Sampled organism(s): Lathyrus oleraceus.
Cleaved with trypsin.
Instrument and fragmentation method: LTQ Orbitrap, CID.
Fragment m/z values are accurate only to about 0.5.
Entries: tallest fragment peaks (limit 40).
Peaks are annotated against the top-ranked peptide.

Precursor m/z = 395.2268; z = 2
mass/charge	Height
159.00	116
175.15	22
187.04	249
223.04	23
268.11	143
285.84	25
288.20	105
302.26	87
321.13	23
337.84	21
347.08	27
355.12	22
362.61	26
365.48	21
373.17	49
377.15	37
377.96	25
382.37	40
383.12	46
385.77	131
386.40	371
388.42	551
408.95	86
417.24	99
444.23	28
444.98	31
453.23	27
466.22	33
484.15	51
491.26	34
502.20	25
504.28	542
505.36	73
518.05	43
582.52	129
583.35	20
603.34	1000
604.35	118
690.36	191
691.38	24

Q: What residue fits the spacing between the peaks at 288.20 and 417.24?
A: A gap of 129.04 fits glutamate (E), residue mass 129.04.

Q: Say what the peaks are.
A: 175.15 = y1 +R | 288.20 = y2 +I | 417.24 = y3 +E | 504.28 = y4 +S | 603.34 = y5 +V | 302.26 = y5^2 | 690.36 = y6 +S | 187.04 = b2 +VS | 373.17 = b4 +VS | 502.20 = b5 +E | 268.11 = b3-H2O | 355.12 = b4-H2O | 484.15 = b5-H2O | 159.00 = a2 | 386.40 = parent-H2O^2 | 505.36 = y4 isotope | 604.35 = y5 isotope | 691.38 = y6 isotope

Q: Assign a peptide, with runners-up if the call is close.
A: VSVSEIR [0.99]

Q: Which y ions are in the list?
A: y1, y2, y3, y4, y5 and y6.

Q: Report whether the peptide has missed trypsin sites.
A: No missed cleavages.